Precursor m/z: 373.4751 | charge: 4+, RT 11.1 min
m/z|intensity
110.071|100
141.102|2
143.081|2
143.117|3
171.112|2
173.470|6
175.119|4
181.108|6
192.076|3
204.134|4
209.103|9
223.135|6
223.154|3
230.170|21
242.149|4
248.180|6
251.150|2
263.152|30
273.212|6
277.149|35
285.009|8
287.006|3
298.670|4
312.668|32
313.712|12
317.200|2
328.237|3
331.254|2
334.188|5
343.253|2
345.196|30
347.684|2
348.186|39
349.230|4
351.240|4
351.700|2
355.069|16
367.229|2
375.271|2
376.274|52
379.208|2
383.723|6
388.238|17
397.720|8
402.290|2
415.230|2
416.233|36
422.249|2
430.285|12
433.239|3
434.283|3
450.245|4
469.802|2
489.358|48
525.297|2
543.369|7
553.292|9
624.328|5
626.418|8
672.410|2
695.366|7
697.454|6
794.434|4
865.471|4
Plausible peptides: {"[TMT6plex]-DAHAAVAHLK[TMT6plex]": "confident"}
Mods: a TMT 6/10/11-plex tag on the N-terminus and a TMT 6/10/11-plex tag on K10 | Chemical formula: C61[13C]8H113N17[15N]2O17 | Calculated monoisotopic mass: 1489.8771 Da | Mass error: -3.9 ppm | Explained intensity: 77% | Backbone bonds with an ion: 9 of 9 | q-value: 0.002 | Species: Chaetomium thermophilum | Neutral mass: 1489.871 Da | Cleavage: one end was not made by the enzyme | Order not shown by the fragments: none
Fragment assignments: 376.274 is y1 | 489.358 is y2 | 626.418 is y3 | 313.712 is y3^2+ | 697.454 is y4 | 349.230 is y4^2+ | 434.283 is y6^2+ | 469.802 is y7^2+ | 345.196 is b1 | 416.233 is b2 | 553.292 is b3 | 277.149 is b3^2+ | 624.328 is b4 | 312.668 is b4^2+ | 695.366 is b5 | 348.186 is b5^2+ | 794.434 is b6 | 397.720 is b6^2+ | 865.471 is b7 | 433.239 is b7^2+ | 317.200 is a1 | 388.238 is a2 | 525.297 is a3 | 143.081 is int. AA | 143.117 is int. AV-CO | 171.112 is int. AV | 181.108 is int. AH-CO | 209.103 is int. AH | 223.154 is int. HL-CO | 242.149 is int. AAV | 251.150 is int. HL | 379.208 is int. HAAV | 110.071 is H immonium | 230.170 is intact tag

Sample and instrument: The analysed material came from Thermochaetoides thermophila. Conditions of this sample: strain: CGMCC 3.17990; material: mycelium; medium: CCM medium; time: 3 days growth; temperature: 30, 50 and 55 °C mixed in one TMT set; fraction: 7. The peptides come from proteins digested with trypsin. Peptides were fragmented with HCD and the spectra were recorded on Q Exactive Plus.